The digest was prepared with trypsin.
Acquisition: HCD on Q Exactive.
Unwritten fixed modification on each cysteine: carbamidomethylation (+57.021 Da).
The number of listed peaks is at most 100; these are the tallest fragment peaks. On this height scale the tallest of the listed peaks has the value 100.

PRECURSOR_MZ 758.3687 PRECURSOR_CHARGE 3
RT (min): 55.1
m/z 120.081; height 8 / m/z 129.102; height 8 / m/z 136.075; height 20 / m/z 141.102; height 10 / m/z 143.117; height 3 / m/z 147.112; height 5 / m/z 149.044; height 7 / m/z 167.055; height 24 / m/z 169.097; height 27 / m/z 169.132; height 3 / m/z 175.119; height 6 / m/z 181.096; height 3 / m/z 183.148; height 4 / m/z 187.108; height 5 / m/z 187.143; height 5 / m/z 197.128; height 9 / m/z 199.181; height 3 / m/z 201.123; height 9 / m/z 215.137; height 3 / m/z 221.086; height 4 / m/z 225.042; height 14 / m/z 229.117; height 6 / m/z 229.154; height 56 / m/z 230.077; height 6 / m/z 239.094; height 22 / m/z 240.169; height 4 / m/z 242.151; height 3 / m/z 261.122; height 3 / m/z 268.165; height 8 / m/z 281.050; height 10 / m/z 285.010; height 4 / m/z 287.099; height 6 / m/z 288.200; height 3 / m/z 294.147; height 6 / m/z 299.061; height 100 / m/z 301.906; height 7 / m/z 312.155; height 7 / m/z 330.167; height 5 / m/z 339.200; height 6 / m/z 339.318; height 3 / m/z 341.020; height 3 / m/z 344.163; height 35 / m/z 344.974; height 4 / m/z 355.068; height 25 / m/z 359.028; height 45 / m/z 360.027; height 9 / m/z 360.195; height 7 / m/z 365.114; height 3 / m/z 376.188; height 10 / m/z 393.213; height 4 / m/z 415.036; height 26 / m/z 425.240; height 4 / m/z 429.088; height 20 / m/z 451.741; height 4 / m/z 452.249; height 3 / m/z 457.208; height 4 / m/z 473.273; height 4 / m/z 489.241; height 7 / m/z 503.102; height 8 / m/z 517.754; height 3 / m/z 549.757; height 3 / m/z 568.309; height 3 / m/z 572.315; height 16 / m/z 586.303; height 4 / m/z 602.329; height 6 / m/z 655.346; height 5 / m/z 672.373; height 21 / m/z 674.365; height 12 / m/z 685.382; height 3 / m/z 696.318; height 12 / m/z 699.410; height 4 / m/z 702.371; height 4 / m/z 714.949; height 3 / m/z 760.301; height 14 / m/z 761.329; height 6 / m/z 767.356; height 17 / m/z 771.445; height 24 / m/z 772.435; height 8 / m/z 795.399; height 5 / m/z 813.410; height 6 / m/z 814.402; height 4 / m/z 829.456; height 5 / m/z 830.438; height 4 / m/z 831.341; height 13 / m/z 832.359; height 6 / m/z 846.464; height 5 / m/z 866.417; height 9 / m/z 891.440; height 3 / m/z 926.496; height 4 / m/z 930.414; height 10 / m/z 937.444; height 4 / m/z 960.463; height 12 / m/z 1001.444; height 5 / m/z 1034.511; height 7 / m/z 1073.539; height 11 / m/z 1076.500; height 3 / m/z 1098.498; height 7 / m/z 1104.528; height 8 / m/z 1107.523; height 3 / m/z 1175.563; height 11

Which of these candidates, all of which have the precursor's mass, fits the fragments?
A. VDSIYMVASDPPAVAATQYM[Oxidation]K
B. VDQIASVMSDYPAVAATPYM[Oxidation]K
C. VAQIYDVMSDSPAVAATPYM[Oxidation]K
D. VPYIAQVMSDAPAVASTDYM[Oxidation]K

D, which is VPYIAQVMSDAPAVASTDYM[Oxidation]K. In terms of matched b and y ions, the counts are 3 for A, 3 for B, 3 for C and 15 for D.

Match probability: 99%
Matched peaks:
y1-H2O+	129.102
immonium Y	136.075
y1+	147.112
a2+	169.132
b2+	197.128
y2+	294.147
b3+	360.195
y3-CH4SO+	393.213
y3+	457.208
b4+	473.273
y10-CH4SO++	517.754
y10++	549.757
b6-NH3+	655.346
b6+	672.373
y6-CH4SO+	696.318
y6+	760.301
y7-CH4SO+	767.356
b7+	771.445
y7+	831.341
y8-CH4SO+	866.417
y8+	930.414
y9+	1001.444
y10-CH4SO+	1034.511
y10+	1098.498
b10+	1104.528
b11+	1175.563